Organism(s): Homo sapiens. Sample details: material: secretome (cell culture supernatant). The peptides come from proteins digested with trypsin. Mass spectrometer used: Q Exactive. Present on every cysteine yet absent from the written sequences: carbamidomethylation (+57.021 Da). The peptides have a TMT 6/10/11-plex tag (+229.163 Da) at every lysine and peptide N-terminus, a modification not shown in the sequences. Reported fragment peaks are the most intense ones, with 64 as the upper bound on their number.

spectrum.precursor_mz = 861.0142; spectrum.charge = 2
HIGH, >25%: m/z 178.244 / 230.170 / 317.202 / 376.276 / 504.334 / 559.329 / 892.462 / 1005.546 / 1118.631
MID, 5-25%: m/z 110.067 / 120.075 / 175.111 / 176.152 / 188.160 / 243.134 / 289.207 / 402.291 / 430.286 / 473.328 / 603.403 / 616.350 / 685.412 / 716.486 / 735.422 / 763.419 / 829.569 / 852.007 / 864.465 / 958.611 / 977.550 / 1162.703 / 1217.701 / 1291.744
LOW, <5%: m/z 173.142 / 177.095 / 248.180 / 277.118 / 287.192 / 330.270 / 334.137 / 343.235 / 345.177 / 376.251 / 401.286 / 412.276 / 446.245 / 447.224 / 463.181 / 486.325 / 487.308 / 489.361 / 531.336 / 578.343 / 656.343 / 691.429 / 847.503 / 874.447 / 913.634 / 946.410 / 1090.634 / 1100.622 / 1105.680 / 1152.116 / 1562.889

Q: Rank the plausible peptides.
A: SIEGFEILVQK - 99%

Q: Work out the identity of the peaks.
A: 376.276 is y1+ +K; 504.334 is y2+ +Q; 603.403 is y3+ +V; 716.486 is y4+ +L; 829.569 is y5+ +I; 958.611 is y6+ +E; 1105.680 is y7+ +F; 1162.703 is y8+ +G; 1291.744 is y9+ +E; 317.202 is b1+ +S; 430.286 is b2+ +I; 559.329 is b3+ +E; 616.350 is b4+ +G; 763.419 is b5+ +F; 892.462 is b6+ +E; 1005.546 is b7+ +I; 1118.631 is b8+ +L; 1217.701 is b9+ +V; 486.325 is y2-H2O+; 487.308 is y2-NH3+; 412.276 is b2-H2O+; 874.447 is b6-H2O+; 1100.622 is b8-H2O+; 289.207 is a1+; 402.291 is a2+; 531.336 is a3+; 735.422 is a5+; 864.465 is a6+; 977.550 is a7+; 1090.634 is a8+; 852.007 is precursor-H2O++; 243.134 is int. IE; 277.118 is int. FE; 334.137 is int. EGF; 447.224 is int. IEGF; 463.181 is int. EGFE; 230.170 is whole tag

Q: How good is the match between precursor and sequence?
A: The theoretical m/z is 861.0161, which gives an error of -2.2 ppm.

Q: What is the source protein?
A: Myotubularin (MTM1, Q13496), residues 399 to 409.

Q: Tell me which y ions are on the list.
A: y1, y2, y3, y4, y5, y6, y7, y8 and y9.